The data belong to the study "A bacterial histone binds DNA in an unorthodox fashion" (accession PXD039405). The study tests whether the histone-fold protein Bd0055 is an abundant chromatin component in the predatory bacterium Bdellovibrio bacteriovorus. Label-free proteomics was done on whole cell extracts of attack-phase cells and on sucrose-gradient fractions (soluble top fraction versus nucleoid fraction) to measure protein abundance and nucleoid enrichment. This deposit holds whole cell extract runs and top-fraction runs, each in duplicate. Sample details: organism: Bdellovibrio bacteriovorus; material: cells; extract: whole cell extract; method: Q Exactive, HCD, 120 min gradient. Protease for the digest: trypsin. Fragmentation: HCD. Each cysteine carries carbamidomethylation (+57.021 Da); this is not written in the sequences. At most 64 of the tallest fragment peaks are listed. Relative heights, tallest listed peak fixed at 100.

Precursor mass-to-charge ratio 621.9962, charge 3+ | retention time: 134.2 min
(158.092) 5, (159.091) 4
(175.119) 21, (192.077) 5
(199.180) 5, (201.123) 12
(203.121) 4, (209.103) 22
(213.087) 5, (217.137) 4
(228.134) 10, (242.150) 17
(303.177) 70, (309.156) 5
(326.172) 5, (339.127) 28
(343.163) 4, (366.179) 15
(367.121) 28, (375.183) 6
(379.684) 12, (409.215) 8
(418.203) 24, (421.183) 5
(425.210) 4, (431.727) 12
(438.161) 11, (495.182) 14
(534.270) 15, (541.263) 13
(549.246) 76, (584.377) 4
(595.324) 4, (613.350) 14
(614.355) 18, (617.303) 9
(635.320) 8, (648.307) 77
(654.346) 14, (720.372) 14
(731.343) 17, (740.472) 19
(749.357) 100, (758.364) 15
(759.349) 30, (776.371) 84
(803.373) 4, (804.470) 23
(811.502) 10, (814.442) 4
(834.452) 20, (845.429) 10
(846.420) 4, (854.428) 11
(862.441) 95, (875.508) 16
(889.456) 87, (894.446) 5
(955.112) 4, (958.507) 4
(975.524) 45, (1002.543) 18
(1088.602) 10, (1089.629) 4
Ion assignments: 175.119: y1 +R | 303.177: y3 +AG | 418.203: y4 +D | 549.246: y5 +M | 648.307: y6 +V | 776.371: y7 +Q | 889.456: y8 +L | 1002.543: y9 +L | 209.103: b2 +AH | 421.183: b4 +PD | 534.270: b5 +I | 635.320: b6 +T | 749.357: b7 +N | 375.183: b7++ | 862.441: b8 +I | 431.727: b8++ | 975.524: b9 +L | 1088.602: b10 +L | 845.429: b16++ | 158.092: y1-NH3 | 758.364: y7-H2O | 759.349: y7-NH3 | 379.684: y7-H2O++ | 617.303: b6-H2O | 309.156: b6-H2O++ | 731.343: b7-H2O | 366.179: b7-H2O++ | 958.507: b9-NH3 | 834.452: a8 | 213.087: int(PD) | 228.134: int(NI) | 242.150: int(LQ) | 326.172: int(PDI) | 541.263: int(PDITN) | 654.346: int(PDITNI)
Proposed peptide: AHPDITNILLQVMDAGR, confident
Formula: C80H134N24O25S
Theoretical neutral mass: 1862.9673 Da
Matched intensity: 77%
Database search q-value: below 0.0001
Measured neutral mass: 1862.967 Da